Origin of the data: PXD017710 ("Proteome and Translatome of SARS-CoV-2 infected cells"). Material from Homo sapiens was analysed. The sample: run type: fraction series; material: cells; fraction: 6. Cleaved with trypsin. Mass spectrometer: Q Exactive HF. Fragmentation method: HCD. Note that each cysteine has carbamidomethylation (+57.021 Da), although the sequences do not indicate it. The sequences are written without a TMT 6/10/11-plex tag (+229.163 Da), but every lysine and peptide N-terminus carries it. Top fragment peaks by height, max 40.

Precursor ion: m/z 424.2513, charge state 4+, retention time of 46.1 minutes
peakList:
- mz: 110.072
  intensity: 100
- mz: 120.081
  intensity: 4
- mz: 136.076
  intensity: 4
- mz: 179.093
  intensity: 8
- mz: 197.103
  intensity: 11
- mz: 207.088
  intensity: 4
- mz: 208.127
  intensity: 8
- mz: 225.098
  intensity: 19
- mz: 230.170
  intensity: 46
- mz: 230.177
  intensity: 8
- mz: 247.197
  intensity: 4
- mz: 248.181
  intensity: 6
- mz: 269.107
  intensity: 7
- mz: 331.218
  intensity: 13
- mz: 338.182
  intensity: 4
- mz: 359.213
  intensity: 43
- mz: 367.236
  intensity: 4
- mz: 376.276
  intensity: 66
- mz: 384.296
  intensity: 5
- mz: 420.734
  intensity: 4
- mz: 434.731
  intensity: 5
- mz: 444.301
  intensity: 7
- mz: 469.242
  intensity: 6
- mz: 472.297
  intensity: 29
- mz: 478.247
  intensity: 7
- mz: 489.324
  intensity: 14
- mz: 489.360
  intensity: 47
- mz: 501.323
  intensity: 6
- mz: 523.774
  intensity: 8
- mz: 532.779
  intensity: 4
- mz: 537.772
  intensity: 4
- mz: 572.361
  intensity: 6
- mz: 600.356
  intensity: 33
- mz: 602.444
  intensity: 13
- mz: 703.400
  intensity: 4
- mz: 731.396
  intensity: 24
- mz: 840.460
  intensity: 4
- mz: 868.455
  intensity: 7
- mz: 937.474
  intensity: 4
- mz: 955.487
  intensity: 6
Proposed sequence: ELQMHSHLLK
Conf.: very strong
PTMs: only the fixed ones
Molecular formula: C70[13C]8H130N18[15N]2O19S
Precursor error: +0.6 ppm
Explained intensity: 86%
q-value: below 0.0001
Taxon: Homo sapiens
Annotated peaks:
| m/z | ion |
|---|---|
| 110.07 | immonium H |
| 197.10 | int(HS-CO) |
| 207.09 | int(HS-H2O) |
| 225.10 | int(HS) |
| 230.17 | cleaved tag |
| 269.11 | int(MH) |
| 331.22 | a1 |
| 338.18 | int(SHL) |
| 359.21 | b1 |
| 376.28 | y1 |
| 434.73 | b5++ |
| 444.30 | a2 |
| 469.24 | b6-H2O++ |
| 472.30 | b2 |
| 478.25 | b6++ |
| 489.36 | y2 |
| 537.77 | b7-H2O++ |
| 572.36 | a3 |
| 600.36 | b3 |
| 602.44 | y3 |
| 703.40 | a4 |
| 731.40 | b4 |
| 840.46 | a5 |
| 868.46 | b5 |
| 937.47 | b6-H2O |
| 955.49 | b6 |